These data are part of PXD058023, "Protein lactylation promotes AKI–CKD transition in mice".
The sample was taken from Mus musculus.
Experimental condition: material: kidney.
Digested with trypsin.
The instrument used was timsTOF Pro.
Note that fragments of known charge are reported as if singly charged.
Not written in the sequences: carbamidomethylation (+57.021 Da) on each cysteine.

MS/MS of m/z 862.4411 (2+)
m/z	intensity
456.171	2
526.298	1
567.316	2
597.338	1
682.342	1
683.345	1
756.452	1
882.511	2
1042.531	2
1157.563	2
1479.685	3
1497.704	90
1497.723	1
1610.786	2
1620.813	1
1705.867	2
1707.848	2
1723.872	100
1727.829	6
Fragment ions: 526.298 (y4) | 597.338 (y5 +A) | 882.511 (y7 +AK(hib)) | 1042.531 (y8 +C) | 1157.563 (y9 +D) | 1497.704 (y12 +PNE) | 1610.786 (y13 +L) | 567.316 (b5) | 682.342 (b6 +D) | 1479.685 (y12-18) | 1723.872 (prec) | 456.171 (int. PNED)
Best hit: LLPNEDCAK(hib)AHIEK
Certainty: probable
Runners-up: n/a
Mods: hydroxyisobutyrylation on K9
Molecular formula: C74H122N20O25S
Precursor mass error: +3.8 ppm
Share of listed intensity explained: 94%
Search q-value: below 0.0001
Stretches of unproven order: P3-E5, A8-K9, H11-K14